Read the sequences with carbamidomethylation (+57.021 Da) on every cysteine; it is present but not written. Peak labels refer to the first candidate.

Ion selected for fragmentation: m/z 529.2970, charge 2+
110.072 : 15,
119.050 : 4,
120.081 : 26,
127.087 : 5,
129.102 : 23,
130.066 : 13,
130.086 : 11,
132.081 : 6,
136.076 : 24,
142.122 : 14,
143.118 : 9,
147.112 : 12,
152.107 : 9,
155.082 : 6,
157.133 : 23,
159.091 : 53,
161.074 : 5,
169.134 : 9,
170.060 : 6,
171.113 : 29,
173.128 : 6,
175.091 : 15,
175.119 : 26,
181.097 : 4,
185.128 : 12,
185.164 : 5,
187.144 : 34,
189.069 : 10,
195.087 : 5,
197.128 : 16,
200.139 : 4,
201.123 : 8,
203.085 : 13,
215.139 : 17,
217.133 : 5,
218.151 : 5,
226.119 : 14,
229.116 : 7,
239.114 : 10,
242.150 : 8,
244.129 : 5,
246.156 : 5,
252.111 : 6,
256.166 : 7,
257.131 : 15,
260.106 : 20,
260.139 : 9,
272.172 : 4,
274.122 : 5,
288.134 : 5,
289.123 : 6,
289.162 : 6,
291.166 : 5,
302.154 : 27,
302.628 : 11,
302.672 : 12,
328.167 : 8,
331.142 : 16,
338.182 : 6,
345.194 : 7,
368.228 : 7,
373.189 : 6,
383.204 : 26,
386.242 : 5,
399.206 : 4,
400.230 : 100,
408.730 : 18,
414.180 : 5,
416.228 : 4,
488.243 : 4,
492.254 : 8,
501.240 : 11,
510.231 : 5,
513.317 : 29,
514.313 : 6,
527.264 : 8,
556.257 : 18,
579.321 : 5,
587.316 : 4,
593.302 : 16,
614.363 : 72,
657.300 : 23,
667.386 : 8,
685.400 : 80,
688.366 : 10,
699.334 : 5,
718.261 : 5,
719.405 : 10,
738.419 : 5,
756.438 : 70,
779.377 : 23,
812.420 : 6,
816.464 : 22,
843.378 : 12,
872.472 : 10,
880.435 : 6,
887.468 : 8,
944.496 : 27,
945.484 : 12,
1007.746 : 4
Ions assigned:
400.230,y4
685.400,y7
614.363,y6
756.438,y8
171.113,b2
513.317,y5
944.496,y10
302.154,b3
175.119,y1
383.204,y4-NH3
260.106,GMA internal
331.142,GMAA internal
226.119,PGA internal
143.118,a2
527.264,b6-H2O
667.386,y7-H2O
887.468,y9
345.194,a4
373.189,b4
274.122,MAA internal
244.129,AAT internal
738.419,y8-H2O
246.156,y2
Call: LGMAATIPGAR - 99%
Modified residues: none
Calculated mass: 1056.5750 Da
Error: +4.2 ppm
Intensity explained: 42%
Bond coverage: 9 of 10

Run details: The origin of the sample is Brachypodium distachyon. The study looks for proteins that interact with the Brachypodium distachyon Regulator of Stress and Flowering protein (BdRFS) in healthy leaf tissue. An N-terminally His-SUMO-tagged BdRFS, truncated by its first 45 residues to make it soluble, was used as bait for co-immunoprecipitation, and the eluted proteins were identified by LC-MS/MS. Digested with trypsin. Instrument: Q Exactive HF, HCD.